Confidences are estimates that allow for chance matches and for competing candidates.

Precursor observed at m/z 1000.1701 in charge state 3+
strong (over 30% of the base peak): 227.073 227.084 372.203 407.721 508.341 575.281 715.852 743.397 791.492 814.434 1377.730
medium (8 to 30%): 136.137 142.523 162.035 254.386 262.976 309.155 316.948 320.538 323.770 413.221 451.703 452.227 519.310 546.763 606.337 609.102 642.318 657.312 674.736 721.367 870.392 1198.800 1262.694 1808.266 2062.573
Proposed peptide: [TMTpro]-VDSHAYNGYFVPPNYDSM[Oxidation]IGK[TMTpro]
Confidence in the match: 90%
Could also be: none found
Formula: C124[13C]14H202N28[15N]4O40S
Calculated mass: 2997.4828 Da
Mass error: +1.9 ppm
Share of listed intensity explained: 40%
Neutral mass: 2997.488 Da
Fragment annotation: 508.341 -> y2 | 721.367 -> y10(2+) | 519.310 -> b2 | 606.337 -> b3 | 743.397 -> b4 | 372.203 -> b4(2+) | 814.434 -> b5 | 407.721 -> b5(2+) | 791.492 -> y5-CH4SO | 1377.730 -> y10-CH4SO | 309.155 -> int PPN

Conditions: The proteins were cleaved with trypsin. Instrument of acquisition: Orbitrap Exploris 480. Fragments with a clear isotope pattern were recalculated as singly charged ions.